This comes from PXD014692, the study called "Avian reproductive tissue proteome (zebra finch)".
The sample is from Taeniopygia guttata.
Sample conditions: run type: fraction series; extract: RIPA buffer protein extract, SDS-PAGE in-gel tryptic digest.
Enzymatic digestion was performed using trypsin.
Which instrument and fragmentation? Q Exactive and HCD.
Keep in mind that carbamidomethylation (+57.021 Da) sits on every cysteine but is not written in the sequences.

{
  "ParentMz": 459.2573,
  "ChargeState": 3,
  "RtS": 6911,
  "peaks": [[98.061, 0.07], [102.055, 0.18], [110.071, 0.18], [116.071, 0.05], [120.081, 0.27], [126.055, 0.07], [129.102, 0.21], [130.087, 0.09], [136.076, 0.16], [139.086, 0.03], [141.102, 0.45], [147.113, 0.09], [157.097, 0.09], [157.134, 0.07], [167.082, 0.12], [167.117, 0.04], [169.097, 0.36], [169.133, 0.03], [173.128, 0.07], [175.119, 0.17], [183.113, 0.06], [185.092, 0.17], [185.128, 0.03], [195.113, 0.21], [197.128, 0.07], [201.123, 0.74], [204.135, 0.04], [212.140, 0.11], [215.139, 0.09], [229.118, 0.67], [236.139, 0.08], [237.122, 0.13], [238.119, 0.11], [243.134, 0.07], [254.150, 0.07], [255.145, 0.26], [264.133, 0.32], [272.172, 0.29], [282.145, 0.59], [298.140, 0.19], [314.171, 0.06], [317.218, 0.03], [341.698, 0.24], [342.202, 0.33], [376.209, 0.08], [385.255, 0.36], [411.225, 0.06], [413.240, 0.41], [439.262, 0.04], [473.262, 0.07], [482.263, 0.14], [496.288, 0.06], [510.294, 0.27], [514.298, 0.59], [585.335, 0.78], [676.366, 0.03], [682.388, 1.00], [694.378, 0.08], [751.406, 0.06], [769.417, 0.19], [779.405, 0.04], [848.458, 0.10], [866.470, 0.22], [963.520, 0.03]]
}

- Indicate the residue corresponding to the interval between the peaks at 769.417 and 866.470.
  Observed 97.053, residue mass 97.053, matched to proline (P).

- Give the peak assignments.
  y6 682.39, y5 585.34, a2 201.12, b2 229.12, y4 514.30, internal-PPS 282.15, internal-AP-CO 141.10, b4 413.24, y3 385.26, internal-AP 169.10, b3 342.20, internal-PPS-H2O 264.13, y2 272.17, b5 510.29, y2-NH3 255.15, y6^2 341.70, y8 866.47, internal-PP 195.11, internal-PAE 298.14, y7 769.42, E immonium 102.06, y1 175.12, internal-PS 185.09, y9^2 482.26, internal-PS-H2O 167.08, y8-H2O 848.46, internal-EL-CO 215.14, internal-PS-CO 157.10, y7-H2O^2 376.21, b7 694.38, internal-EL 243.13, internal-LA-CO 157.13, y9-H2O^2 473.26, y4-H2O 496.29, internal-ELAP 411.23, y7-H2O 751.41, internal-ELA 314.17, internal-PP-CO 167.12, y9 963.52, internal-LA 185.13, b7-H2O 676.37

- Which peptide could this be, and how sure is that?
  1. VELAPPSPAEIPR	99%

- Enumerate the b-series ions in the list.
  b2, b3, b4, b5 and b7.

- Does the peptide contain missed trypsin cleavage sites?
  Zero.